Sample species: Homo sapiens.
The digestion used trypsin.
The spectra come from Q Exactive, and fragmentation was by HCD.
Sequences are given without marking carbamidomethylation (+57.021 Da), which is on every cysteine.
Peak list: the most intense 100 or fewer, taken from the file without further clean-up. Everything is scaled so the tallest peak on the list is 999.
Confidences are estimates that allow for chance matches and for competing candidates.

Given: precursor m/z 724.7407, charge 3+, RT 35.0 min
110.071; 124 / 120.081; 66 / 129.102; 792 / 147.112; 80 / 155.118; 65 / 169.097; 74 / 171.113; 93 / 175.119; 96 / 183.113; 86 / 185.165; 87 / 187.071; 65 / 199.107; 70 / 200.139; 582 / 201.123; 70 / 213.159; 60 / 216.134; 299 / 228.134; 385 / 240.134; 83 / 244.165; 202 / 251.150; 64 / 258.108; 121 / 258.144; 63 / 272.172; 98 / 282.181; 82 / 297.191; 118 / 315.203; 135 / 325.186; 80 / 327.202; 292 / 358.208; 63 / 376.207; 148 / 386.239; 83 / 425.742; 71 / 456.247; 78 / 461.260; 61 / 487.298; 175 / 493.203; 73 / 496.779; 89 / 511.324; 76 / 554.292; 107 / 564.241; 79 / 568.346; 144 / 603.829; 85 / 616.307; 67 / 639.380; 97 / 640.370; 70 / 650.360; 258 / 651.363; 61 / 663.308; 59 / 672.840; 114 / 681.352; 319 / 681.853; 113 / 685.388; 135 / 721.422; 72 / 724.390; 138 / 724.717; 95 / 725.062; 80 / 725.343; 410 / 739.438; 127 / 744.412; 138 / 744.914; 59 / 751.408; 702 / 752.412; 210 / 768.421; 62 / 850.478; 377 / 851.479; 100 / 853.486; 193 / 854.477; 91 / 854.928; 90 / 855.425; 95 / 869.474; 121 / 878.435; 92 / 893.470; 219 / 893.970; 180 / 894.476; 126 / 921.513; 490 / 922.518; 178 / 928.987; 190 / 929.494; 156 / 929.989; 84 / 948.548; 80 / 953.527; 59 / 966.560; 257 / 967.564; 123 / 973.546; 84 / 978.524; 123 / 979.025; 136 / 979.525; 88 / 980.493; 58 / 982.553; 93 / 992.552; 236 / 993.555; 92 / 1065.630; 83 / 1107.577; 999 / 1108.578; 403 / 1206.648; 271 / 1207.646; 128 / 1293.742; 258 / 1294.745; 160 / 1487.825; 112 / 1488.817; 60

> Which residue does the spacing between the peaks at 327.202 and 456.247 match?
Gap: 129.045 | Match: glutamate (E) | Residue mass: 129.043

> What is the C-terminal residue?
That is arginine (R).

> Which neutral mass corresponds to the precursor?
Neutral mass = 3 × (m/z − 1.00728) = 2171.200 Da.

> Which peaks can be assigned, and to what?
1107.577 y10; 751.408 y6; 200.139 a2; 921.513 y8; 1108.578 y10 M+1; 228.134 b2; 850.478 y7; 216.134 int. SK; 327.202 b3; 1206.648 y11; 650.360 y5; 966.560 b9; 992.552 y9; 752.412 y6 M+1; 922.518 y8 M+1; 487.298 y4; 376.207 y6²⁺; 744.412 y14²⁺; 685.388 b6; 1207.646 y11 M+1; 967.564 b9 M+1; 258.108 int. N(+0.98)AA; 1487.825 y14; 554.292 y10²⁺; 851.479 y7 M+1; 272.172 y2; 175.119 y1; 171.113 int. AV; 993.555 y9 M+1; 496.779 y9²⁺; 185.165 int. LV-CO; 183.113 int. VT-H2O; 603.829 y11²⁺; 1065.630 b10; 240.134 int. EK-H2O; 282.181 int. PAL; 948.548 b9-H2O; 456.247 b4; 169.097 int. PA; 425.742 y7²⁺; 201.123 int. VT; 199.107 int. TP; 187.071 int. N(+0.98)A; 258.144 int. EK; 651.363 y5 M+1; 461.260 y8²⁺; 1488.817 y14 M+1; 213.159 int. LV; 744.914 y14²⁺ M+1

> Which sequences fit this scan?
1. NLVEKTPALVN(+0.98)AAVTYSKPR (prob. 99%)

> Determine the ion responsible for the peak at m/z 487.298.
That's y4 at m/z 487.298, in other words the last 4 residues (SKPR), charge 1+.

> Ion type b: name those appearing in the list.
b2, b3, b4, b6, b9 and b10.

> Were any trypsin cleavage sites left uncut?
Yes, 1: after K5.